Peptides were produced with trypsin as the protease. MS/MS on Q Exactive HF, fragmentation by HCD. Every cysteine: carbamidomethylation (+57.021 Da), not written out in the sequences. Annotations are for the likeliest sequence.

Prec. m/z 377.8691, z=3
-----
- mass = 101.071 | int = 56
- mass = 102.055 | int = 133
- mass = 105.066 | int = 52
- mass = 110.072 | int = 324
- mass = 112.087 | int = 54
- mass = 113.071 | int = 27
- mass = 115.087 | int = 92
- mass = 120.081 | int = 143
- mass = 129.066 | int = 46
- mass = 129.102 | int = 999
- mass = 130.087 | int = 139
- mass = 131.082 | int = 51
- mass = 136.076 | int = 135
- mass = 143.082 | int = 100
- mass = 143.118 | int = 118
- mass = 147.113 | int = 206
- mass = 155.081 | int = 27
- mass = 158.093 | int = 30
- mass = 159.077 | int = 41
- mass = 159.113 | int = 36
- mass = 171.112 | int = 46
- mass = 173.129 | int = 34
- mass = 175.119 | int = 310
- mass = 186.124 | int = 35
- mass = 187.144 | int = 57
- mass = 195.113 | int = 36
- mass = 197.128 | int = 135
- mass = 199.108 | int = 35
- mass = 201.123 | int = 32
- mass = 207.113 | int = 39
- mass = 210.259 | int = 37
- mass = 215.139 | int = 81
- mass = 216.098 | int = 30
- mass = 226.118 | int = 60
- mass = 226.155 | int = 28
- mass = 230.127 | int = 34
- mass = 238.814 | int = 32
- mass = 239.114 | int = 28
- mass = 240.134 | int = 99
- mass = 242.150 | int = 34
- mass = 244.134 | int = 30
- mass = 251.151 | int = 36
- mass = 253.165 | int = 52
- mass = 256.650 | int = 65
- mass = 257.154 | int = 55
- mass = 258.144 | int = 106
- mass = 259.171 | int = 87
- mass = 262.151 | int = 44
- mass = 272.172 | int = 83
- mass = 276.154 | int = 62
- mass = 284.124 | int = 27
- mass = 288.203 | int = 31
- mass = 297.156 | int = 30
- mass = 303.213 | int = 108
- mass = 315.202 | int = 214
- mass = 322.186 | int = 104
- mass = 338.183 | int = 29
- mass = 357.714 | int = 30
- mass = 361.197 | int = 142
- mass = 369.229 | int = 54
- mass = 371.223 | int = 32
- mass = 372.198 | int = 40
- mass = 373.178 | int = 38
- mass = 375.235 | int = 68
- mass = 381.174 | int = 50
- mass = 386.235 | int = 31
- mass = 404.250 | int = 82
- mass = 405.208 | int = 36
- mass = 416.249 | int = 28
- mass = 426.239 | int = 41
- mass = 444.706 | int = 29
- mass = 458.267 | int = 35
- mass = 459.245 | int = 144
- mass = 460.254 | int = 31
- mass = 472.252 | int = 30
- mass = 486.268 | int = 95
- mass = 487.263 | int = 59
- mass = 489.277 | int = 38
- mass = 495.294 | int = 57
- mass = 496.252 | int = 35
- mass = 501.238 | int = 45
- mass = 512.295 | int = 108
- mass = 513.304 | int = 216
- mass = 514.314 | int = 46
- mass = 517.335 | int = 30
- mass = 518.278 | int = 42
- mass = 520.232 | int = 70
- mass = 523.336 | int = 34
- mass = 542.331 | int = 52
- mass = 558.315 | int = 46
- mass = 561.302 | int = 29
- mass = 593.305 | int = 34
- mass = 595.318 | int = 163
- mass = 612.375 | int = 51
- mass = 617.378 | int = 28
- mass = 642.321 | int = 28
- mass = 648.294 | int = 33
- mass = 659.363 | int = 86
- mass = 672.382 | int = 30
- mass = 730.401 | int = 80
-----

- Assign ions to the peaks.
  {"y1": 175.119, "y2": 322.186, "y3": 459.245, "y3++": 230.127, "y4": 558.315, "y5": 659.363, "y6": 730.401, "y8++": 487.263, "b2": 159.077, "y1-NH3": 158.093, "a2": 131.082, "imm. H": 110.072, "imm. R-NH3": 112.087, "imm. F": 120.081}

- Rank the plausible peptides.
  TGDKATVHFR (99%)

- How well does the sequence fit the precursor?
  theoretical_mz=377.8684; error=+2.0 ppm.

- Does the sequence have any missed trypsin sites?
  The number of missed sites is 1: after K4.